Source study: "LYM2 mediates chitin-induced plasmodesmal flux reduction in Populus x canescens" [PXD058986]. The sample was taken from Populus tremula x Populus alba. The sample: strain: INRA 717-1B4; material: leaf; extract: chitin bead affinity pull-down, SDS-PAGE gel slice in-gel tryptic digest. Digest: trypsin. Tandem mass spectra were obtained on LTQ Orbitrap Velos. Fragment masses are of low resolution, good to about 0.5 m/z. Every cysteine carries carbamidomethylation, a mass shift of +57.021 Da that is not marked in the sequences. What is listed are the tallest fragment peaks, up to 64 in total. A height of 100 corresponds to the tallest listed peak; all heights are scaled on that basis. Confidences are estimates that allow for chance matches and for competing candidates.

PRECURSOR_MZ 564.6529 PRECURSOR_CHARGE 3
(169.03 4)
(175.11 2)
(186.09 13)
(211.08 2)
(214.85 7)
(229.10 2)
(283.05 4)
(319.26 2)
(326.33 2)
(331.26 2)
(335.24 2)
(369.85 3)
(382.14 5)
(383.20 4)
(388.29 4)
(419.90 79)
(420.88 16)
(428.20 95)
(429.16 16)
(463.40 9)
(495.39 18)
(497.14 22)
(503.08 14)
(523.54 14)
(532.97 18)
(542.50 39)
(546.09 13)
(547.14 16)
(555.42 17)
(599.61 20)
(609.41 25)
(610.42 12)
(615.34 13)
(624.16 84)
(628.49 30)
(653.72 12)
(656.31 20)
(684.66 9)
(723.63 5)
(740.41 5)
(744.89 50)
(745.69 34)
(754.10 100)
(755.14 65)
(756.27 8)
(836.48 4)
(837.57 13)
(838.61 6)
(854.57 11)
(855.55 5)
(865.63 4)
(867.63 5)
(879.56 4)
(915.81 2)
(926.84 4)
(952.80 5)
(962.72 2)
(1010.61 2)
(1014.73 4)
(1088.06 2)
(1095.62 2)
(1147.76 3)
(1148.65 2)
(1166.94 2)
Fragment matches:
| m/z | ion |
|---|---|
| 175.11 | y1 |
| 331.26 | y3 |
| 214.85 | y4²⁺ |
| 628.49 | y6 |
| 419.90 | y8²⁺ |
| 463.40 | y9²⁺ |
| 542.50 | y11²⁺ |
| 599.61 | y12²⁺ |
| 656.31 | y13²⁺ |
| 754.10 | y15²⁺ |
| 186.09 | b2 |
| 382.14 | b4 |
| 495.39 | b5 |
| 609.41 | b6 |
| 854.57 | b9 |
| 532.97 | b11²⁺ |
| 169.03 | b2-NH3 |
| 836.48 | b9-H2O |
| 1147.76 | b12-H2O |
| 624.16 | b13-H2O²⁺ |
| 428.20 | y4 or b9²⁺ |
| 855.55 | b9 M+1 |
Putative peptide: GQPVLNTGSPITVPVGR
Confidence: near certain
Runners-up: none found
Modified residues: none; Share of listed intensity explained: 58%; Cleavages seen: 10 of 16; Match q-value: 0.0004; Residues whose order the peaks leave open: G1-Q2, P3-V4, T7-G8, P10-I11, T12-V13, V15-G16